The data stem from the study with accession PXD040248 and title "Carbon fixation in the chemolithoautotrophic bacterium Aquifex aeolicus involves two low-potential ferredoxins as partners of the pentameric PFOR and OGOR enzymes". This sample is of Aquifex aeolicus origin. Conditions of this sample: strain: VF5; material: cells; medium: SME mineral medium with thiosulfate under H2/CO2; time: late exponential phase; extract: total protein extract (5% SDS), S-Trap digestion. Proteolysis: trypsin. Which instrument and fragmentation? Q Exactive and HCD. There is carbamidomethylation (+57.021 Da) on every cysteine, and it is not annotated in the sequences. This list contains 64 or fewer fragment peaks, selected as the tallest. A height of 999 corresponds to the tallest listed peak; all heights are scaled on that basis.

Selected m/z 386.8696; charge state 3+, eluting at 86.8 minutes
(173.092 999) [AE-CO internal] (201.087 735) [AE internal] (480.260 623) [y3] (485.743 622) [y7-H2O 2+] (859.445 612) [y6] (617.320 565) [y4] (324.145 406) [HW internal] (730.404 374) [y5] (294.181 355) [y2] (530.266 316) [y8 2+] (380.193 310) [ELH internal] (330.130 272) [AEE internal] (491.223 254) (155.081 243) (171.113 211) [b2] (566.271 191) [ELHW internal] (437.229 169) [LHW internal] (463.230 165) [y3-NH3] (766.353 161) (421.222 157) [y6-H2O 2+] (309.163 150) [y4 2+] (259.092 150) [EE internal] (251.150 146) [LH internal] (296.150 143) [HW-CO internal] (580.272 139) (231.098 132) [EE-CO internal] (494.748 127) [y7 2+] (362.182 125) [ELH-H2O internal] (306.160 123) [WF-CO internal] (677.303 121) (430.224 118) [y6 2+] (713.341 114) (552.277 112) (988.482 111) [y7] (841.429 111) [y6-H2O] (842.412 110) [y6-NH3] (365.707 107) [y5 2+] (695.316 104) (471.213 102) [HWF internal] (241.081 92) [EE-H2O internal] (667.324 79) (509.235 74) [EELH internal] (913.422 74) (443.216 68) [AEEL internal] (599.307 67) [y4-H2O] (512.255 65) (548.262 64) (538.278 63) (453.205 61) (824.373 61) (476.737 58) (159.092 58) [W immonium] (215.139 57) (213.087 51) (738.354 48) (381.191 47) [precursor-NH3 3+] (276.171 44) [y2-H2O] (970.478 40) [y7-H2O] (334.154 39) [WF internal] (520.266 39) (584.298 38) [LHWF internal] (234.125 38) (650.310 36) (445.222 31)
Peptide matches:
  VAEELHWFK 0.99
Elemental formula: C56H79N13O14
Share of listed intensity explained: 82%
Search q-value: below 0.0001
From protein: Propionate--CoA ligase (acs, O67872)
Precursor neutral mass: 1157.587 Da
Residues the ladder does not order: F8-K9